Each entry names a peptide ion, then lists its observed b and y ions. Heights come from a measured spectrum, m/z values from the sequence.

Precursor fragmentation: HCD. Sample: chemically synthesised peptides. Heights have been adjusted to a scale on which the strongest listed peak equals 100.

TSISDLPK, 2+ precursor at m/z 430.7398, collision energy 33
[147.113, 16] y1
[189.087, 36] b2
[244.166, 100] y2
[302.171, 1] b3
[336.700, 3] y6^2
[357.250, 18] y3
[389.203, 1] b4
[472.277, 8] y4
[559.309, 72] y5
[672.393, 52] y6
[714.367, 1] b7
[759.425, 26] y7

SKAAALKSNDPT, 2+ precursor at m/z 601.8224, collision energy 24
[120.066, 1] y1
[216.134, 54] b2
[217.118, 100] y2
[287.171, 14] b3
[332.145, 6] y3
[358.208, 13] b4
[429.246, 10] b5
[436.253, 1] b9^2
[446.188, 1] y4
[493.767, 12] b10^2
[533.220, 3] y5
[542.330, 12] b6
[558.306, 5] y11^2
[661.315, 11] y6
[670.425, 4] b7
[757.457, 1] b8
[774.399, 8] y7
[845.436, 9] y8
[871.500, 2] b9
[916.473, 11] y9
[986.527, 30] b10
[987.511, 34] y10

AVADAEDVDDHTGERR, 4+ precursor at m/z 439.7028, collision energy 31
[171.113, 54] b2
[175.119, 26] y1
[242.150, 20] b3
[378.199, 66] y6^2
[428.214, 18] b5
[435.712, 53] y7^2
[493.226, 58] y8^2
[542.760, 47] y9^2
[600.274, 100] y10^2
[664.795, 71] y11^2
[700.313, 91] y12^2
[757.827, 24] y13^2

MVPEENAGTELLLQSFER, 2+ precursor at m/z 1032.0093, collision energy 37
[175.119, 46] y1
[231.116, 8] b2
[304.162, 12] y2
[451.230, 14] y3
[538.262, 44] y4
[666.321, 43] y5
[779.405, 60] y6
[892.489, 47] y7
[1005.573, 56] y8
[1134.615, 38] y9
[1235.663, 26] y10
[1292.684, 100] y11
[1363.722, 36] y12
[1477.765, 35] y13
[1606.807, 25] y14
[1735.850, 9] y15
[1832.902, 18] y16

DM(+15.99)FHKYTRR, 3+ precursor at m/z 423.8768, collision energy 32
[175.119, 41] y1
[263.070, 11] b2
[298.169, 9] y4^2
[362.217, 22] y5^2
[430.746, 64] y6^2
[432.268, 5] y3
[504.280, 100] y7^2
[595.331, 4] y4

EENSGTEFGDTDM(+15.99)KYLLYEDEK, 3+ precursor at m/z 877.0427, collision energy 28
[147.113, 12] y1
[259.092, 28] b2
[276.155, 34] y2
[373.135, 7] b3
[391.182, 22] y3
[460.167, 7] b4
[520.225, 21] y4
[674.329, 24] y10^2
[683.288, 57] y5
[782.366, 24] y12^2
[796.372, 41] y6
[868.390, 100] y14^2
[909.456, 26] y7
[941.924, 59] y15^2
[1006.446, 36] y16^2
[1056.969, 18] y17^2
[1072.520, 37] y8
[1085.480, 53] y18^2
[1119.973, 11] b19^2
[1128.996, 28] y19^2
[1186.018, 30] y20^2
[1347.650, 10] y10

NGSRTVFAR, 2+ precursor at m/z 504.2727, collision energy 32
[172.072, 15] b2
[175.119, 100] y1
[246.156, 13] y2
[375.224, 7] y6^2
[393.224, 35] y3
[415.205, 13] b4
[418.741, 10] y7^2
[447.251, 8] y8^2
[492.293, 23] y4
[516.253, 5] b5
[593.341, 51] y5
[615.321, 27] b6
[762.389, 38] b7
[833.426, 57] b8

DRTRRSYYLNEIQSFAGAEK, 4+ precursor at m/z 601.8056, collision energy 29
[147.113, 16] y1
[258.144, 4] b6^3
[276.155, 6] y2
[347.193, 2] y3
[404.214, 12] y4
[404.548, 3] b9^3
[419.209, 3] y8^2
[442.562, 8] b10^3
[468.244, 3] b7^2
[475.251, 20] y5
[485.576, 100] b11^3
[523.271, 30] b12^3
[529.284, 4] b4
[549.776, 1] b8^2
[565.957, 31] b13^3
[594.968, 9] b14^3
[606.318, 3] b9^2
[622.320, 15] y6
[663.339, 16] b10^2
[709.352, 48] y7
[710.356, 24] b18^3
[727.860, 63] b11^2
[784.402, 15] b12^2
[837.410, 38] y8
[848.432, 4] b13^2
[950.494, 2] y9